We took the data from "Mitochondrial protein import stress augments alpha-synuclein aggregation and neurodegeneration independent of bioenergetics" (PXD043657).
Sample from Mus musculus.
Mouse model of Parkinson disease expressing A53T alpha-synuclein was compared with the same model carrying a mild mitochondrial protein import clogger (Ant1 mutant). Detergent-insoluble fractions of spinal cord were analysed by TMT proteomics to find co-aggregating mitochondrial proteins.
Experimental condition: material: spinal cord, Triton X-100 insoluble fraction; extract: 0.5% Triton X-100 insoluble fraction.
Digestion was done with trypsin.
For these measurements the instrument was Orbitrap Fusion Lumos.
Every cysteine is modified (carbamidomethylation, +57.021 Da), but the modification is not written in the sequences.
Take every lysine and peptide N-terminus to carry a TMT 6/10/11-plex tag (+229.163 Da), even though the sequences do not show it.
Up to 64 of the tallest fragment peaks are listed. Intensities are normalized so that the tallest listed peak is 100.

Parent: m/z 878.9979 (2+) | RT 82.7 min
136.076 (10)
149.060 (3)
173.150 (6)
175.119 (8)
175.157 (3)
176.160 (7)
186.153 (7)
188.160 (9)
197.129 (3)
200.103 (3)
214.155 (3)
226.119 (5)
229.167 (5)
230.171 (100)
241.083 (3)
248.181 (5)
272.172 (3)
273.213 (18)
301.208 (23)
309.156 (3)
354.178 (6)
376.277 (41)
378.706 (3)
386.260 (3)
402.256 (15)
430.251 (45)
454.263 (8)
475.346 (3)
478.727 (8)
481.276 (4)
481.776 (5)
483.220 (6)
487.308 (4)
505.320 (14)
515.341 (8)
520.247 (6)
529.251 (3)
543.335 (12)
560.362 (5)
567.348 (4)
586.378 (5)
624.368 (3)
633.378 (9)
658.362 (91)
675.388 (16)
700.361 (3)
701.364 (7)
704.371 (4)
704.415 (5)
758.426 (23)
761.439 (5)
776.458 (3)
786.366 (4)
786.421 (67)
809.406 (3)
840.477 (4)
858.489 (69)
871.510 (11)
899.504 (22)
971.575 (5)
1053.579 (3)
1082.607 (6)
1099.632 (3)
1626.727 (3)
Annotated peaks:
| m/z | ion |
|---|---|
| 230.171 | tag ion |
| 658.362 | b4 |
| 858.489 | y6 |
| 786.421 | b5 |
| 430.251 | b2 |
| 376.277 | y1 |
| 301.208 | b1 |
| 758.426 | a5 |
| 899.504 | b6 |
| 273.213 | a1 |
| 402.256 | a2 |
| 505.320 | y2 |
| 543.335 | b3 |
| 871.510 | a6 |
| 633.378 | y3 |
| 515.341 | a3 |
| 483.220 | int(PGAQE) |
| 354.178 | int(PGAQ) |
| 1082.607 | y8-NH3 |
| 761.439 | y5 |
| 971.575 | y7 |
| 704.415 | y4 |
| 226.119 | int(PGA) |
| 487.308 | y2-H2O |
| 840.477 | y6-H2O |
| 1053.579 | b8 |
| 1099.632 | y8 |
| 200.103 | int(AQ) |
Proposed sequence: AELDQLPGAQEK
Assignment confidence: firm, 99%
Lower-ranked matches: n/a
Modifications: only the fixed ones; Share of listed intensity explained: 78%; Cleavages seen: 11 of 11; From protein: Broad substrate specificity ATP-binding cassette transporter ABCG2 (Abcg2, Q7TMS5); Organism: Mus musculus; Precursor neutral mass: 1755.981 Da; Residues the ladder does not order: none